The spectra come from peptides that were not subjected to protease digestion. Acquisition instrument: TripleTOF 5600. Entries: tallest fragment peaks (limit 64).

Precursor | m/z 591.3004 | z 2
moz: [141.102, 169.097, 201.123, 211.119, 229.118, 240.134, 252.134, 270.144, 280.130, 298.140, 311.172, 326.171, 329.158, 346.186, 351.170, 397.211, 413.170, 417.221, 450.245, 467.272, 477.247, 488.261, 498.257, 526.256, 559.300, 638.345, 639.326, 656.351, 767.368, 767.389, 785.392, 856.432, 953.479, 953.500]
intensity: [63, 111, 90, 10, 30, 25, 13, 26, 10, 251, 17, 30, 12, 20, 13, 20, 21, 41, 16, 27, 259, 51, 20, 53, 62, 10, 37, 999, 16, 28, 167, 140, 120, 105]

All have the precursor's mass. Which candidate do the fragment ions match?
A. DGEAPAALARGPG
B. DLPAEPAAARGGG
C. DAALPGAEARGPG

Best fit: B
Matches (b and y ions) = 0 for A, 13 for B and 0 for C.

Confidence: near certain
Assigned peaks: y4+ (346.186) | y5+ (417.221) | y6+ (488.261) | y7+ (559.300) | y8+ (656.351) | y9+ (785.392) | y10+ (856.432) | y11+ (953.479) | y11++ (477.247) | b2+ (229.118) | b3+ (326.171) | b4+ (397.211) | b5+ (526.256) | y4-NH3+ (329.158) | y8-NH3+ (639.326) | y9-H2O+ (767.389) | a2+ (201.123) | a5+ (498.257) | PA-CO internal (141.102) | PA internal (169.097) | PAA internal (240.134) | PAE-H2O internal (280.130) | PAE internal (298.140) | PAAA internal (311.172) | PAAAR internal (467.272)